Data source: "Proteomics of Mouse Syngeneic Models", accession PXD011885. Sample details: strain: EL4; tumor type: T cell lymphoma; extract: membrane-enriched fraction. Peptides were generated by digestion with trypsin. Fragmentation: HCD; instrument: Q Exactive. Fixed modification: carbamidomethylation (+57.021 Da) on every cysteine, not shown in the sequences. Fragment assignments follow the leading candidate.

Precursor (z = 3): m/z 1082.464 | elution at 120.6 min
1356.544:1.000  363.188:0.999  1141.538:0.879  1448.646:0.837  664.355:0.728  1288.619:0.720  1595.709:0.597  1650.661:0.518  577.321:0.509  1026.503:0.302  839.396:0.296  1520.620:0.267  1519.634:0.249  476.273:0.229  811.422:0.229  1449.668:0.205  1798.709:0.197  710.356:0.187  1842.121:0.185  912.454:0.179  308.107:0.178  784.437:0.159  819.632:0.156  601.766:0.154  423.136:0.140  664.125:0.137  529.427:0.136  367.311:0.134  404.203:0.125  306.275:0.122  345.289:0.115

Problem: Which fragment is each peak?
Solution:
308.107 internal FC
363.188 y3
423.136 internal CFD
476.273 y4
577.321 y5
664.355 y6
710.356 b7
811.422 y7
839.396 b8
912.454 y8
1026.503 y9
1141.538 y10
1288.619 y11
1356.544 b13
1448.646 y12
1519.634 b14
1595.709 y13
1650.661 b15

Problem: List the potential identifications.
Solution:
1. SDGVHTIETEDGDYMFCFDNTFSTISEK, probability 99%

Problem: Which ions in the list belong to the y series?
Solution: y3, y4, y5, y6, y7, y8, y9, y10, y11, y12 and y13.

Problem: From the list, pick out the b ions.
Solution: b7, b8, b13, b14 and b15.

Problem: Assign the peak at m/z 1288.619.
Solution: The ion y11 accounts for m/z 1288.619: the last 11 residues (FDNTFSTISEK), charge 1+.

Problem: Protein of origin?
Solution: Transmembrane emp24 domain-containing protein 5 (Tmed5, Q9CXE7), residues 91 to 118.